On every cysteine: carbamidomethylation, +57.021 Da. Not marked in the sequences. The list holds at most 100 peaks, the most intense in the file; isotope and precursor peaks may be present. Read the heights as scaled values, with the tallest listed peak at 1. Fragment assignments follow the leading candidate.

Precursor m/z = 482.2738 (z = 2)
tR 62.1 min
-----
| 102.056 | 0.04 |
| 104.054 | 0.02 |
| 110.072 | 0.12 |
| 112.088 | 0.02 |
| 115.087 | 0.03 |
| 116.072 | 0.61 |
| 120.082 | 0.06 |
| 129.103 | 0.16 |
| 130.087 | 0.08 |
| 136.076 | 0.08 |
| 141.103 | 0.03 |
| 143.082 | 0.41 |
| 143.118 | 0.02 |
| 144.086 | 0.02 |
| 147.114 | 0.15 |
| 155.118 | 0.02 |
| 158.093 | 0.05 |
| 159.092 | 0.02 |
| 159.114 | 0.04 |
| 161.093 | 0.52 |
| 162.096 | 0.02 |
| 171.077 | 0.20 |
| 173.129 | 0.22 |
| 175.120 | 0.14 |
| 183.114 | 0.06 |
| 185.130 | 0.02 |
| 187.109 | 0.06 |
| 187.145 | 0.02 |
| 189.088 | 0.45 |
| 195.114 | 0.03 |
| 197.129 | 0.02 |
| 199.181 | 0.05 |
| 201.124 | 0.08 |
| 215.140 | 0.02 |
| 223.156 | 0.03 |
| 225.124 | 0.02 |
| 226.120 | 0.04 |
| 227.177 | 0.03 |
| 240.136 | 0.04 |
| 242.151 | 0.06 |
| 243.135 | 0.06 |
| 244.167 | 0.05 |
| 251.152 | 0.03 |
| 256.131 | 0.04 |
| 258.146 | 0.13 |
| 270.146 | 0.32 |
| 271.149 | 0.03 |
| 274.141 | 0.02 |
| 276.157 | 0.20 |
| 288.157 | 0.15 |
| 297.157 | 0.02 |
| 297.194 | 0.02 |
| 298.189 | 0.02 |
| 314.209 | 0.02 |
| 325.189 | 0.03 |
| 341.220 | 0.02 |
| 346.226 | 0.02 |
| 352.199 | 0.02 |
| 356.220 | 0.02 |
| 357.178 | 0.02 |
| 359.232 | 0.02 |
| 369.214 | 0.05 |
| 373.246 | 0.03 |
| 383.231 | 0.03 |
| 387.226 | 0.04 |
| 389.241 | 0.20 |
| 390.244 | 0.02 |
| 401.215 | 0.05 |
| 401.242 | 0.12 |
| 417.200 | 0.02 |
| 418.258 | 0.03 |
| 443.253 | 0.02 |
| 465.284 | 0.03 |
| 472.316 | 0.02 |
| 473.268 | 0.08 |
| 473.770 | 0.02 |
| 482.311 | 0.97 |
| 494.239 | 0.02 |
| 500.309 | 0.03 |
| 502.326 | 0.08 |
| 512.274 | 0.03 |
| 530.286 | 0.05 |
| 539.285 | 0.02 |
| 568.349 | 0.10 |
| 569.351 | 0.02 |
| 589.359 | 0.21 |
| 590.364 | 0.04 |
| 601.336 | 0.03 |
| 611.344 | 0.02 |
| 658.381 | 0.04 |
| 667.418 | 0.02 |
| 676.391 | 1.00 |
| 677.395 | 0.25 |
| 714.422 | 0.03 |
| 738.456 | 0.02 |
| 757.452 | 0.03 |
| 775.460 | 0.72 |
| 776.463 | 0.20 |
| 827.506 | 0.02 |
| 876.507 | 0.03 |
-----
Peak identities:
147.114	y1+ +K
276.157	y2+ +Q[Deamidated]
389.241	y3+ +L
502.326	y4+ +L
589.359	y5+ +S
676.391	y6+ +S
775.460	y7+ +V
876.507	y8+ +T
189.088	b2+ +ST
288.157	b3+ +V
129.103	y1-H2O+
130.087	y1-NH3+
258.146	y2-H2O+
658.381	y6-H2O+
757.452	y7-H2O+
171.077	b2-H2O+
270.146	b3-H2O+
357.178	b4-H2O+
161.093	a2+
473.268	precursor-H2O++
159.114	int VS-CO
173.129	int TV-CO
183.114	int TV-H2O
187.109	int VS
199.181	int LL-CO
201.124	int TV
215.140	int LQ[Deamidated]-CO
227.177	int LL
243.135	int LQ[Deamidated]
256.131	int VSS-H2O
274.141	int VSS
314.209	int SLL
356.220	int LLQ[Deamidated]
387.226	int VSSL
401.242	int SSLL
443.253	int SLLQ[Deamidated]
162.096	a2+ iso1
271.149	b3-H2O+ iso1
390.244	y3+ iso1
473.770	precursor-H2O++ iso1
590.364	y5+ iso1
677.395	y6+ iso1
776.463	y7+ iso1
Rank 1: STVSSLLQ[Deamidated]K
Estimated probability: 0.99
Elemental formula: C41H74N10O16
Bonds covered: 8 of 8
Residues whose order the peaks leave open: none

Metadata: The sample material stems from Homo sapiens. Sample conditions: material: saliva; clinical group: healthy. The protease used was trypsin. Acquired with HCD fragmentation.